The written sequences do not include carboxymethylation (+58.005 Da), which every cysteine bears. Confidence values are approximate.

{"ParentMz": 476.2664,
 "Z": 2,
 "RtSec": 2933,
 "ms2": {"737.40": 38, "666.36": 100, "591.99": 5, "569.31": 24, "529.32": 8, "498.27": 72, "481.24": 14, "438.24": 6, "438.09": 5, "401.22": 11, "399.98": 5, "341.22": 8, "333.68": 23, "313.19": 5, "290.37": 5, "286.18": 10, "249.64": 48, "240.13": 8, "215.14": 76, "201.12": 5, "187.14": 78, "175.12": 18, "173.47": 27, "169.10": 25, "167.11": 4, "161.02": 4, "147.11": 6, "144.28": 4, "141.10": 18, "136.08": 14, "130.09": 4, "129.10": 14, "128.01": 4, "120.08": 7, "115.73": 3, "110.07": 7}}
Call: TLAPAPPER
Certainty: secure
Theoretical neutral mass: 950.5185 Da; Bond coverage: 6 of 8; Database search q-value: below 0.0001; Source protein: Isoform 4 of Treacle protein (TCOF1, Q13428-4); Measured neutral mass: 950.518 Da
Fragment ions: internal-AP-CO at 141.10, internal-AP at 169.10, y1 at 175.12, a2 at 187.14, b2 at 215.14, internal-APA at 240.13, y4++ at 249.64, b3 at 286.18, y6++ at 333.68, y3 at 401.22, y4-NH3 at 481.24, y4 at 498.27, y5 at 569.31, y6 at 666.36, y7 at 737.40

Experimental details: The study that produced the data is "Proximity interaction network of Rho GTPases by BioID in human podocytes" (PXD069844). The sample was sourced from Homo sapiens. Sample conditions: material: immortalized podocytes, streptavidin pulldown. Protease used: trypsin. Which instrument? Orbitrap Fusion.